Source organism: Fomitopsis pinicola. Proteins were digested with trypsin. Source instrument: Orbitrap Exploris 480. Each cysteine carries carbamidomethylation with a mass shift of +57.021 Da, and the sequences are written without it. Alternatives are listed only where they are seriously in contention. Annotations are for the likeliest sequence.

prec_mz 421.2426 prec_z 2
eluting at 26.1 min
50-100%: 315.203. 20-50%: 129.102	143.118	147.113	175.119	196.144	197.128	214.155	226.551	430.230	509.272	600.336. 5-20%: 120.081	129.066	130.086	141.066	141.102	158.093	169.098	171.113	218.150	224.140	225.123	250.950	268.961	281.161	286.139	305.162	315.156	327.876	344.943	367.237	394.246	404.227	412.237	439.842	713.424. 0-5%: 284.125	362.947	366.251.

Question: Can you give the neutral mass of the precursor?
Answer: Subtract 1.00728 from the m/z and multiply the result by 2: 840.471 Da.

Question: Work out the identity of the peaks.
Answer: y1-H2O 129.102, y1-NH3 130.086, int(PA-CO) 141.102, int(LG-CO) 143.118, y1 147.113, int(PA) 169.098, int(LG) 171.113, a2 214.155, y2 218.150, b2-H2O 224.140, b2-NH3 225.123, b3-H2O 281.161, int(DPA) 284.125, int(GID) 286.139, y3 315.203, b4-H2O 394.246, p-H2O²⁺ 412.237, y4 430.230, b5-H2O 509.272, y6 600.336, y7 713.424

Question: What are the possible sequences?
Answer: QLGIDPAK [99%]

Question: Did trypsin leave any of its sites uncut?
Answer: Count: 0.

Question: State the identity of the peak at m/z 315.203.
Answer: The ion observed at m/z 315.203 is y3. It represents the last 3 residues (PAK), charge 1+.

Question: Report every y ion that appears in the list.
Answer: y1, y2, y3, y4, y6 and y7.